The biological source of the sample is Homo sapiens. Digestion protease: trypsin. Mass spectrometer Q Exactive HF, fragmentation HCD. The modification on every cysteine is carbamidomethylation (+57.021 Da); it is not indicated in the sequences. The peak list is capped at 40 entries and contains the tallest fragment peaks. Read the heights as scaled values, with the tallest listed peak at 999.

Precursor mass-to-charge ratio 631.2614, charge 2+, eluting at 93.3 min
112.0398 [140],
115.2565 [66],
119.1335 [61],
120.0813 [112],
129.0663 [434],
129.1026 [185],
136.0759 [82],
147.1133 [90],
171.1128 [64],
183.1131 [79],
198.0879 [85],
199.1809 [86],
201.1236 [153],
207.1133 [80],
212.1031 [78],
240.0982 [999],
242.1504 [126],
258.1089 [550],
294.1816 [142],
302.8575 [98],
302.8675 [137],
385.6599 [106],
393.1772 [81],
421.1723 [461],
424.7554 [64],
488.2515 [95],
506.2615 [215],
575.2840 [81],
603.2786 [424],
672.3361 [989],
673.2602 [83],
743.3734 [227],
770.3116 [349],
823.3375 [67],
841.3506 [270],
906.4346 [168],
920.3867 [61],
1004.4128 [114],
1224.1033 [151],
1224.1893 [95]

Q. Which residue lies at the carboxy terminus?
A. K, that is, lysine.

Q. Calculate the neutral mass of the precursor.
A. A neutral mass of 1260.508 Da follows from (m/z − 1.00728) × 2.

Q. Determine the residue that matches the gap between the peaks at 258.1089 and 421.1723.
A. Difference 163.0634, in line with tyrosine (Y) (residue mass 163.0633).

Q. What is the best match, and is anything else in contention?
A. (+42.01)-SQYAPS(+79.97)PDFK - 0.99

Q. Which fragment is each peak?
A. y1 +K = 147.1133 | y2 +F = 294.1816 | y4 +PD = 506.2615 | y5 +S(+79.97) = 673.2602 | y6 +P = 770.3116 | y6²⁺ = 385.6599 | y7 +A = 841.3506 | y8 +Y = 1004.4128 | b2 +(+42.01)-SQ = 258.1089 | b3 +Y = 421.1723 | y1-H2O = 129.1026 | y4-H2O = 488.2515 | y5-H3PO4 = 575.2840 | y6-H3PO4 = 672.3361 | y7-H3PO4 = 743.3734 | y7-H2O = 823.3375 | y8-H3PO4 = 906.4346 | b2-H2O = 240.0982 | a3 = 393.1772 | imm(F) = 120.0813 | imm(Y) = 136.0759